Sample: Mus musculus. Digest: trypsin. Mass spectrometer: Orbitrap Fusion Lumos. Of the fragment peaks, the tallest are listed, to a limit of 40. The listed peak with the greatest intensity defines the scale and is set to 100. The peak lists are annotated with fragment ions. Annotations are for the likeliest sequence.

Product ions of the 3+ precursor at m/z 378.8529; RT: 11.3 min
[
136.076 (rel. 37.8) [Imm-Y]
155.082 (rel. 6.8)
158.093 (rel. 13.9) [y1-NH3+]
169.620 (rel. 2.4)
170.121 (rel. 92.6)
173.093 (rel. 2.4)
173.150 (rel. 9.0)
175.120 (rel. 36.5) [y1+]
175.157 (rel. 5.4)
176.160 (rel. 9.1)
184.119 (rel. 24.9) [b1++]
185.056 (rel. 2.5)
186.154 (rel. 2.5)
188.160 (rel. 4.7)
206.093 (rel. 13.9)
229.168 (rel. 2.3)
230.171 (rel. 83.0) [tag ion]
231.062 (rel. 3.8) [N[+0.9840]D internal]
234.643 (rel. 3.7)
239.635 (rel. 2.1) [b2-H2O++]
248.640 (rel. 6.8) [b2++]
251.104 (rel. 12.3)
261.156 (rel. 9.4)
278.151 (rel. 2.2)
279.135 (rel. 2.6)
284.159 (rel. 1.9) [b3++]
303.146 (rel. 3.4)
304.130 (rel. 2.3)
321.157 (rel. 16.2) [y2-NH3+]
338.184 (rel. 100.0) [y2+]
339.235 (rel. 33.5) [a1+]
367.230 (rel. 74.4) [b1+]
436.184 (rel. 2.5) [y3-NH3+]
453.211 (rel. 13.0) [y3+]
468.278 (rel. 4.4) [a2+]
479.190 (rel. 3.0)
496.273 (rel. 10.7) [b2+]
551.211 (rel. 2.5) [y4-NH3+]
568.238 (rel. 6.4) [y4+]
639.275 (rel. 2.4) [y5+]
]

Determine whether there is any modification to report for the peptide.
Yes. The peptide carries the following: a TMT 6/10/11-plex tag on the N-terminus and deamidation on N4.

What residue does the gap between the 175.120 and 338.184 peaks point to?
Observed difference: 163.064. Matching residue: tyrosine (Y). Residue mass: 163.063.

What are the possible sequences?
[+229.1629]-HEAN[+0.9840]DYR
Confidence: 99%

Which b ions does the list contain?
b1, b2 and b3.

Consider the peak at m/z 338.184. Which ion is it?
m/z 338.184 corresponds to y2+, i.e. the last 2 residues (YR), charge 1+.

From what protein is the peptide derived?
Glial fibrillary acidic protein (Gfap, P03995), residues 277 to 283.

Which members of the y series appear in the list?
y1, y2, y3, y4 and y5.